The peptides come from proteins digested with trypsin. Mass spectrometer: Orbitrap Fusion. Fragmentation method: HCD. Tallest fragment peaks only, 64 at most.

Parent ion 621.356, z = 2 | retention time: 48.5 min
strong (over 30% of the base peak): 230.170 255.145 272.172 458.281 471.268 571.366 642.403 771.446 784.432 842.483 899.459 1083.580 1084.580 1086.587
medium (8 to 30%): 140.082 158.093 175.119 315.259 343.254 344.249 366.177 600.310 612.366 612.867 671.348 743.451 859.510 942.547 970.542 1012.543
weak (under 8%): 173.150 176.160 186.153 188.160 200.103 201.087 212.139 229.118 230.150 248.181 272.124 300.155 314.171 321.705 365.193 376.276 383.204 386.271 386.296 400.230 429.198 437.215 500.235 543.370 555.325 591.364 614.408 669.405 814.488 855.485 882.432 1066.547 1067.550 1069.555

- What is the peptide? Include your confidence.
  [+229.1629]-IDLAEAQPR
Certainty: almost certain

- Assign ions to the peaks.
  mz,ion
175.119,y1
272.172,y2
400.230,y3
471.268,y4
600.310,y5
671.348,y6
784.432,y7
899.459,y8
343.254,b1
458.281,b2
571.366,b3
642.403,b4
771.446,b5
842.483,b6
970.542,b7
158.093,y1-NH3
255.145,y2-NH3
383.204,y3-NH3
882.432,y8-NH3
315.259,a1
543.370,a3
614.408,a4
743.451,a5
814.488,a6
942.547,a7
200.103,int(AQ)
201.087,int(AE)
229.118,int(DL)
272.124,int(AEA)
300.155,int(DLA)
314.171,int(LAE)
429.198,int(DLAE)
230.170,intact tag

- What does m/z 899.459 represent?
  mz=899.459; ion=y8; description=the last 8 residues (DLAEAQPR), charge 1+

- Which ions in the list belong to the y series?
  y1, y2, y3, y4, y5, y6, y7 and y8.